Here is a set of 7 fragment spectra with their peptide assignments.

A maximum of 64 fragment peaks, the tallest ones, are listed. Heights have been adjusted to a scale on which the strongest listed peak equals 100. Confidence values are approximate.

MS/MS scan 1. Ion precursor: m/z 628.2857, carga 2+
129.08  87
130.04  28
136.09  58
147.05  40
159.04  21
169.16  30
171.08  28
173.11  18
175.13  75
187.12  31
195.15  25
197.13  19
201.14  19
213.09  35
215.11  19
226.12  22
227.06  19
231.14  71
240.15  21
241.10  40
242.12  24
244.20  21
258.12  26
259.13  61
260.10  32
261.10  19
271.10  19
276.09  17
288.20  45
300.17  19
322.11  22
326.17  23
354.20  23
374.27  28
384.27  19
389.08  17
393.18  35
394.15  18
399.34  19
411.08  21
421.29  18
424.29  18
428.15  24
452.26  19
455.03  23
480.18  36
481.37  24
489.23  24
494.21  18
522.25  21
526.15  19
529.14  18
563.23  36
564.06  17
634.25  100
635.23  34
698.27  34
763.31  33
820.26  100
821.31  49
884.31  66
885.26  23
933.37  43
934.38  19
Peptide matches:
- EELGEAM(ox)SAFR (0.99)
Modifications: oxidation on M7; Protein's organism: Mus musculus
Peak labels: 175.13 is y1 | 231.14 is a2 | 241.10 is b2-H2O | 259.13 is b2 | 322.11 is y2 | 354.20 is b3-H2O | 393.18 is y3 | 411.08 is b4-H2O | 480.18 is y4 | 698.27 is y6 | 884.31 is y8 | 885.26 is y8 isotope

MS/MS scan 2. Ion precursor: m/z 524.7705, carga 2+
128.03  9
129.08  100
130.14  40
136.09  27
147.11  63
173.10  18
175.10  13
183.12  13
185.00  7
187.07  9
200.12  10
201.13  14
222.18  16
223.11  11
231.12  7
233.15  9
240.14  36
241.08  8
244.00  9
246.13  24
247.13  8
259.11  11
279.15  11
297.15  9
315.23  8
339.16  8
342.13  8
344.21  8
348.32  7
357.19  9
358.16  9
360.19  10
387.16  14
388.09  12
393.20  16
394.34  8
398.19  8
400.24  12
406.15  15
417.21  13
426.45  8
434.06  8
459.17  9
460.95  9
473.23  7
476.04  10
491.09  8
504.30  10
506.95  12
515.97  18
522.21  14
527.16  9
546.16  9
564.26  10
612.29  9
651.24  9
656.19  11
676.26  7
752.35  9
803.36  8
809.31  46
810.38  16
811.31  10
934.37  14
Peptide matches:
- (-nh3)-QKGTEEFVK (0.99)
Modifications: ammonia loss on the N-terminus; Protein's organism: Mus musculus
Peak labels: 129.08 is y1-H2O | 147.11 is y1 | 240.14 is b2 | 246.13 is y2 | 279.15 is b3-H2O | 297.15 is b3 | 393.20 is y3 | 398.19 is b4 | 515.97 is parent-H2O++ | 522.21 is y4 | 527.16 is b5 | 651.24 is y5 | 656.19 is b6 | 752.35 is y6 | 803.36 is b7 | 809.31 is y7 | 810.38 is y7 isotope

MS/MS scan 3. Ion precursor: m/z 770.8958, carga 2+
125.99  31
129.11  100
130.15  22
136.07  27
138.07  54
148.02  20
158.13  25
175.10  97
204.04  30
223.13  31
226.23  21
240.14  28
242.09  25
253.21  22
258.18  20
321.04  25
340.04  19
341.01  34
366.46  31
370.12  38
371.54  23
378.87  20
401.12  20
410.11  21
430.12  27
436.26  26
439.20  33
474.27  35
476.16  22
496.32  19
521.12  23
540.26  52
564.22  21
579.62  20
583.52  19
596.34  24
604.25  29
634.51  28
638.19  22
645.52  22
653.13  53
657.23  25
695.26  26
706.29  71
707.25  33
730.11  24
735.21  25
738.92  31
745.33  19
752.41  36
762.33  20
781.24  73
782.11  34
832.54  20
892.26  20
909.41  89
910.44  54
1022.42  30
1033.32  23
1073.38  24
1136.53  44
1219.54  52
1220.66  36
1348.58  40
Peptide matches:
- KEM(ox)NIQQLTTYR (0.99)
Modifications: oxidation on M3; Protein's organism: Mus musculus
Peak labels: 136.07 is imm Y | 158.13 is y1-NH3 | 175.10 is y1 | 240.14 is b2-H2O | 258.18 is b2 | 321.04 is y2-NH3 | 439.20 is y3 | 540.26 is y4 | 604.25 is a5 | 653.13 is y5 | 781.24 is y6 | 782.11 is y6 isotope | 909.41 is y7 | 910.44 is y7 isotope | 1022.42 is y8 | 1136.53 is y9 | 1348.58 is b11-H2O

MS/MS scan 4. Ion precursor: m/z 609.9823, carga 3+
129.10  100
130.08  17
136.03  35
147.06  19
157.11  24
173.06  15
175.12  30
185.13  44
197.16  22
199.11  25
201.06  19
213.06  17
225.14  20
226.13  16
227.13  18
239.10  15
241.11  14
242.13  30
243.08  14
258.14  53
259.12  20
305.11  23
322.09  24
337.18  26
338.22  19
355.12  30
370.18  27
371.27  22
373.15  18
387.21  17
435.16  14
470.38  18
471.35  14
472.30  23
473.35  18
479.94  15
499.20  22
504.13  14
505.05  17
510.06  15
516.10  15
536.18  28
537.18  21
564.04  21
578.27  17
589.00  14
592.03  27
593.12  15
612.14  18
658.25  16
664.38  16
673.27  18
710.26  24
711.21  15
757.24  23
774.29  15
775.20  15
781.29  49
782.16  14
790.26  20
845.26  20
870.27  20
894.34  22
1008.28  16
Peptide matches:
- KLQEEELLATHVDM(ox)R (0.99)
Modifications: oxidation on M14; Protein's organism: Mus musculus
Peak labels: 175.12 is y1 | 225.14 is b2-NH3 | 242.13 is b2 | 305.11 is y2-NH3 | 322.09 is y2 | 337.18 is y5++ | 370.18 is b3 | 479.94 is y8++ | 499.20 is b4 | 536.18 is y4 | 578.27 is b10++ | 673.27 is y5 | 757.24 is b6 or y6-NH3 | 774.29 is y6 | 845.26 is y7

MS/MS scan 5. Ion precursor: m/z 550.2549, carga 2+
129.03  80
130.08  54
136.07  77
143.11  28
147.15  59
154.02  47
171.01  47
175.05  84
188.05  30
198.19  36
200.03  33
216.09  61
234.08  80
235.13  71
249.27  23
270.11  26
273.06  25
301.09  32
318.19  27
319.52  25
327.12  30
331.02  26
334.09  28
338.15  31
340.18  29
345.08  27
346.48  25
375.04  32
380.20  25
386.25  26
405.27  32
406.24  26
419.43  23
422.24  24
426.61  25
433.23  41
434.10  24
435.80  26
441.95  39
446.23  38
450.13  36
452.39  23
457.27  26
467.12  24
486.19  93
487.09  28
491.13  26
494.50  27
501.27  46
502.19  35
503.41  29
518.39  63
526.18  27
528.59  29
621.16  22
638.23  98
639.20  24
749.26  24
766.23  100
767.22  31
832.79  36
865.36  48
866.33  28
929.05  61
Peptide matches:
- SM(ox)VQHYYR (0.99)
Modifications: oxidation on M2; Protein's organism: Mus musculus
Peak labels: 136.07 is imm Y | 175.05 is y1 | 319.52 is y4++ | 334.09 is b3 | 338.15 is y2 | 433.23 is y6++ | 501.27 is y3 | 638.23 is y4 | 639.20 is y4 isotope | 749.26 is y5-NH3 | 766.23 is y5 | 767.22 is y5 isotope | 865.36 is y6 | 866.33 is y6 isotope

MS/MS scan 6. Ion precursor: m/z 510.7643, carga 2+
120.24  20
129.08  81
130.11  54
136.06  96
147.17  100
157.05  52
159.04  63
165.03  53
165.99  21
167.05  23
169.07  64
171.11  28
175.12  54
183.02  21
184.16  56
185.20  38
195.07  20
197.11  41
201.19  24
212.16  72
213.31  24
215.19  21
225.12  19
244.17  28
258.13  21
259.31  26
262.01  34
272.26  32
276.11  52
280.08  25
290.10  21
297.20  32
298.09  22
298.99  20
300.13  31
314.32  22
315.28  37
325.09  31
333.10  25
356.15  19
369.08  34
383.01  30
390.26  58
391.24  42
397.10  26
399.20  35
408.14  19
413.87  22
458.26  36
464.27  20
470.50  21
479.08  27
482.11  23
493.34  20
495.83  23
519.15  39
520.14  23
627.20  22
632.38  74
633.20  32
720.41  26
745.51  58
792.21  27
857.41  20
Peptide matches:
- M(ox)QILEGWK (0.99)
Modifications: oxidation on M1; Protein's organism: Mus musculus
Peak labels: 147.17 is y1 | 159.04 is imm W | 258.13 is b2-H2O | 276.11 is b2 | 333.10 is y2 | 390.26 is y3 | 519.15 is y4 | 632.38 is y5 | 633.20 is y5 isotope | 745.51 is y6 | 857.41 is b7-NH3

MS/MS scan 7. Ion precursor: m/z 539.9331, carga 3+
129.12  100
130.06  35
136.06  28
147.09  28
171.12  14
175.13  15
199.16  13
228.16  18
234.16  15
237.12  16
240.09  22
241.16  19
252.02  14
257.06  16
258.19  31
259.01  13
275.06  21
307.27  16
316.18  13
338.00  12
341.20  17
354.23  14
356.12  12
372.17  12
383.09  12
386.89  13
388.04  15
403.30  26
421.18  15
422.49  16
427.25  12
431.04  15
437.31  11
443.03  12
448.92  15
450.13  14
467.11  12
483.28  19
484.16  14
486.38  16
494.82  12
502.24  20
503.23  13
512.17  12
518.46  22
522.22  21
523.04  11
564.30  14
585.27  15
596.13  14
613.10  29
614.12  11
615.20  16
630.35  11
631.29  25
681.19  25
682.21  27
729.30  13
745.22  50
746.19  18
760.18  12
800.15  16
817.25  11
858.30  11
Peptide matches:
- (pyro)-QEM(ox)NKDLEEVKQK (0.99)
Modifications: cyclisation to pyroglutamate on the N-terminus and oxidation on M3; Protein's organism: Mus musculus
Peak labels: 129.12 is y1-H2O | 147.09 is y1 | 258.19 is y2-NH3 | 275.06 is y2 | 388.04 is b3 | 403.30 is y3 | 437.31 is y7++ | 502.24 is y4 or b4 | 630.35 is b5 | 631.29 is y5 | 745.22 is b6 | 746.19 is b6 isotope | 858.30 is b7

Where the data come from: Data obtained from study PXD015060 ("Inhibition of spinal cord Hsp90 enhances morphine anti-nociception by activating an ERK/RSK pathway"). Material from Mus musculus was analysed. Mass spectrometer used: Orbitrap Fusion Lumos. Fragments were measured at unit resolution, so match them within 0.5 m/z.